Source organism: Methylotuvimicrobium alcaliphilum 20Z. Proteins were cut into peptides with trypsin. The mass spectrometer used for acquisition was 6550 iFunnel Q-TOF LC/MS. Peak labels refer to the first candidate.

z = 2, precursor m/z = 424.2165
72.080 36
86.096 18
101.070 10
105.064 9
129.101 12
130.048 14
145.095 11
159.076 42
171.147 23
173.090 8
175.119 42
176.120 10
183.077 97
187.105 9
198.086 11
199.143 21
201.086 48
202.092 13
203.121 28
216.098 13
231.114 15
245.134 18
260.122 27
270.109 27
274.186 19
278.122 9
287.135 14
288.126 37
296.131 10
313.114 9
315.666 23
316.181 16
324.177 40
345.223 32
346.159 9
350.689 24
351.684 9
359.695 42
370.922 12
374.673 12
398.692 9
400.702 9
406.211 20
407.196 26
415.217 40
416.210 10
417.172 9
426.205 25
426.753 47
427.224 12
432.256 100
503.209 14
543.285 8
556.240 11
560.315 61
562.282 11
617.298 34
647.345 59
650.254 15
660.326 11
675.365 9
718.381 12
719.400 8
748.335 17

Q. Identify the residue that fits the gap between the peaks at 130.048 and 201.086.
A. A difference of 71.038 is observed; it matches alanine (A), residue mass 71.037.

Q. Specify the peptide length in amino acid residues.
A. Residues: 8.

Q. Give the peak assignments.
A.
  72.080 V immonium
  101.070 Q immonium
  130.048 b1
  159.076 internal-AS
  173.090 a2
  175.119 y1
  183.077 b2-H2O
  198.086 internal-SQ-H2O
  201.086 b2
  216.098 internal-SQ
  260.122 a3
  270.109 b3-H2O
  274.186 y2
  287.135 internal-ASQ
  315.666 y6-NH3^2
  324.177 y6^2
  345.223 y3
  350.689 y7-H2O^2
  359.695 y7^2
  415.217 precursor-H2O^2
  432.256 y4
  503.209 b5
  543.285 y5-NH3
  556.240 b6-H2O
  560.315 y5
  647.345 y6
  718.381 y7

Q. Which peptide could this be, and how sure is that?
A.
1) [Acetyl]-SASQSAVR (0.99)

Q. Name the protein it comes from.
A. Particulate methane monooxygenase, A subunit (pmoA, G4SZ63), residues 2 to 9.

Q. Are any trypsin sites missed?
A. There are none.